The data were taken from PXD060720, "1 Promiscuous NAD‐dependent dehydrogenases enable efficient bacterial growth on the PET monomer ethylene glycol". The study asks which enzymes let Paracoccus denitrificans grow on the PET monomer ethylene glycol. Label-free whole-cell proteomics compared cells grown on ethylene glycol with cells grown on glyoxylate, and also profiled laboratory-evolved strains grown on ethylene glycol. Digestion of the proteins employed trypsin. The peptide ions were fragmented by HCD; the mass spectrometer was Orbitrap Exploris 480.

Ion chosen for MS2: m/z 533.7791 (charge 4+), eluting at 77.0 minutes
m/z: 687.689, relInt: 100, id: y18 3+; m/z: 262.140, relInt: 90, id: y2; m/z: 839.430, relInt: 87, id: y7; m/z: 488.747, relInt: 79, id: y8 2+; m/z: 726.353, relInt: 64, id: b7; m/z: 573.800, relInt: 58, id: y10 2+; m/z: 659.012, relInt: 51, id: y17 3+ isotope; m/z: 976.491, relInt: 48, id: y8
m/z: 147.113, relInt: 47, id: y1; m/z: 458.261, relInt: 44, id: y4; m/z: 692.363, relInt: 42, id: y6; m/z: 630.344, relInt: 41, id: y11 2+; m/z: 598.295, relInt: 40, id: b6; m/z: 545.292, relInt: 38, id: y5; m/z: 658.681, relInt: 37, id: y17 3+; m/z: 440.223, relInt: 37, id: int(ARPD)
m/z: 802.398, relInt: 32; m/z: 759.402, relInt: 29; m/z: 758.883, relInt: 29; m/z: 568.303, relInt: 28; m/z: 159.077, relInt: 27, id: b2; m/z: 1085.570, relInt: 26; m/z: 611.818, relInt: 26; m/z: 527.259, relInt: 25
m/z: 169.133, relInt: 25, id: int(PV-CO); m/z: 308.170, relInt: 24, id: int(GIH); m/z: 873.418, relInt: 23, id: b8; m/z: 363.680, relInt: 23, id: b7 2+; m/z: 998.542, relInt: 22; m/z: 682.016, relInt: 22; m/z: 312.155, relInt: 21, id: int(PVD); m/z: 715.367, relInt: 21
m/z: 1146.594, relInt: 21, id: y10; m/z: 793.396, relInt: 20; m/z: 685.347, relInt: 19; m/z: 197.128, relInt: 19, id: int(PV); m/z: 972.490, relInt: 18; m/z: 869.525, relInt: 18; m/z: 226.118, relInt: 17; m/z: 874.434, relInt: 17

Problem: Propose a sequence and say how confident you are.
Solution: ASARPDQFIGIHFFSPVDK (prob. 0.99)

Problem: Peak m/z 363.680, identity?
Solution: m/z 363.680 is labelled b7 2+, which refers to the first 7 residues (ASARPDQ), charge 2+.

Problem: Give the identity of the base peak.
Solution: The ion y18 3+ gives the peak at m/z 687.689; it corresponds to the last 18 residues (SARPDQFIGIHFFSPVDK), charge 3+.

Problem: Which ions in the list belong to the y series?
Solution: y1, y2, y4, y5, y6, y7, y8, y10, y11, y17 and y18.

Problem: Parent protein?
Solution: 3-hydroxyacyl-CoA dehydrogenase (Pden_2871, A1B611), residues 447 to 465.